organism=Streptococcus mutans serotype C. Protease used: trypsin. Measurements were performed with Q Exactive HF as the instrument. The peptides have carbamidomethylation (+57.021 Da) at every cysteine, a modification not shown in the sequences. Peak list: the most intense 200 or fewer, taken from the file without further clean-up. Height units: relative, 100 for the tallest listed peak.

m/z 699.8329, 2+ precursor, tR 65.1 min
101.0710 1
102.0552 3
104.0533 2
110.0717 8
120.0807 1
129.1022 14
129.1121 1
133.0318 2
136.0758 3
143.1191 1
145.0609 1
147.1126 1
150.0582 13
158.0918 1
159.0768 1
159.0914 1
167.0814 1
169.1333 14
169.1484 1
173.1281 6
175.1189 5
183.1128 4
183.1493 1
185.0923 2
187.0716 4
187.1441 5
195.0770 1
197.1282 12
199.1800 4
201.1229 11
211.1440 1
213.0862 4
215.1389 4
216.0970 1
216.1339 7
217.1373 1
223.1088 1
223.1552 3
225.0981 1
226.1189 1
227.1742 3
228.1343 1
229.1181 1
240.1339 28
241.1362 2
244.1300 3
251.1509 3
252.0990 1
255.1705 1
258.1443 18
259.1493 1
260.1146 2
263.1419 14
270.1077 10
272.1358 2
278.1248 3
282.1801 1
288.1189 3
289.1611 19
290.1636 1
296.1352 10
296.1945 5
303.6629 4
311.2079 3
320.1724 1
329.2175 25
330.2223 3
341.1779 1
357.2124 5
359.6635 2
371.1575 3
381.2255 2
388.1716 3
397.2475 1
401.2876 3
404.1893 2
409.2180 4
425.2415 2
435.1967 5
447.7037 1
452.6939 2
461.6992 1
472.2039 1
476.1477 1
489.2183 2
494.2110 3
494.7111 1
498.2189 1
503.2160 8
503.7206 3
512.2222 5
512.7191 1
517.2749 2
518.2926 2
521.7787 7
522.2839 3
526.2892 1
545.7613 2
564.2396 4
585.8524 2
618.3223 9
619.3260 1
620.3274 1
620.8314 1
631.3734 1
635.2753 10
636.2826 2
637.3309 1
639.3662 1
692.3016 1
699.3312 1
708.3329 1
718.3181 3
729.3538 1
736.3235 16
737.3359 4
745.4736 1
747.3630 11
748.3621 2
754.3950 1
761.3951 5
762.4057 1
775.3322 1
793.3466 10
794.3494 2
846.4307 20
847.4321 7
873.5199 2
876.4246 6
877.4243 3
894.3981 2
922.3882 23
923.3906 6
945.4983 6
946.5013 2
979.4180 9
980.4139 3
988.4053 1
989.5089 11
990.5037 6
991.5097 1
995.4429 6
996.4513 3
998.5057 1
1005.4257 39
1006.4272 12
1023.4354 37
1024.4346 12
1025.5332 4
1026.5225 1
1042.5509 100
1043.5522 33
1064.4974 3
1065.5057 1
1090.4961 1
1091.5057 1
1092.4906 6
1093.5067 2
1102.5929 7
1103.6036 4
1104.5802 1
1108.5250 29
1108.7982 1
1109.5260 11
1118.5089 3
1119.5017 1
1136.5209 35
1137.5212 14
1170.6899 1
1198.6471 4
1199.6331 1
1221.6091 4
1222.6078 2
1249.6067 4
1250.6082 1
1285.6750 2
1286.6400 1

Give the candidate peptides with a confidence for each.
RYDEATGETLLM (firm, 99%)

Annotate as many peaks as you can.
1005.4257	b9-H2O
1023.4354	b9
1136.5209	b10
1108.5250	a10
922.3882	b8
736.3235	b6
263.1419	y2
1137.5212	b10 isotope
150.0582	y1
1024.4346	b9 isotope
1006.4272	b9-H2O isotope
1109.5260	a10 isotope
635.2753	b5
270.1077	int. TGE-H2O
793.3466	b7
503.2160	b9-H2O 2+
995.4429	a9
923.3906	b8 isotope
512.2222	b9 2+
435.1967	b3
1221.6091	a11
564.2396	b4
1249.6067	b11
102.0552	Imm-E
388.1716	b7-H2O 2+
136.0758	Imm-Y
718.3181	b6-H2O
996.4513	a9 isotope
503.7206	b9-H2O 2+ isotope
288.1189	int. TGE
1118.5089	b10-H2O
104.0533	Imm-M
794.3494	b7 isotope
894.3981	a8
452.6939	b8-H2O 2+
1222.6078	a11 isotope
359.6635	b6-H2O 2+
636.2826	b5 isotope
512.7191	b9 2+ isotope
1250.6082	b11 isotope
708.3329	a6
775.3322	b7-H2O
461.6992	b8 2+
320.1724	b2
129.1121	a1

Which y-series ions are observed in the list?
y1 and y2.

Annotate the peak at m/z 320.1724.
The peak at m/z 320.1724 is b2: the first 2 residues (RY), charge 1+.

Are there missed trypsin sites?
Cleavage was missed after R1, for a total of 1.